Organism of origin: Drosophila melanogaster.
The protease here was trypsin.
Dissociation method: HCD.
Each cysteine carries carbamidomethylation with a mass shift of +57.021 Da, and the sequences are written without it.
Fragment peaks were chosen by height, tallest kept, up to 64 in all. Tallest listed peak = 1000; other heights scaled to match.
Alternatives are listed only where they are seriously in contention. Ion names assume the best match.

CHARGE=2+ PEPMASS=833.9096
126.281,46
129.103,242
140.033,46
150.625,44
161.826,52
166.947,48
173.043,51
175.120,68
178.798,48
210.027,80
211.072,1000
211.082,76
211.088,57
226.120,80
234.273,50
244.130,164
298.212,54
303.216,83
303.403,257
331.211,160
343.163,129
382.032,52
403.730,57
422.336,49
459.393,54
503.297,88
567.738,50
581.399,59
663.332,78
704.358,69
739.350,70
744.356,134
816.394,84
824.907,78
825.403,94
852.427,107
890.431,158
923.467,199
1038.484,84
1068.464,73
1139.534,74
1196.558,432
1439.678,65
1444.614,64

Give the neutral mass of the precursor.
The neutral mass is 1665.805 Da, from (m/z − 1.00728) × 2.

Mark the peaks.
303.216 -> y2, 503.297 -> y4, 852.427 -> y7, 923.467 -> y8, 1038.484 -> y9, 1139.534 -> y10, 1196.558 -> y11, 1439.678 -> y13, 343.163 -> b4, 744.356 -> b8, 129.103 -> y1-H2O, 824.907 -> parent-H2O++, 825.403 -> parent-NH3++

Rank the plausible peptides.
AGVDKGTDAGYEAERK
Estimated confidence: firm, 99%
Competing matches: nothing close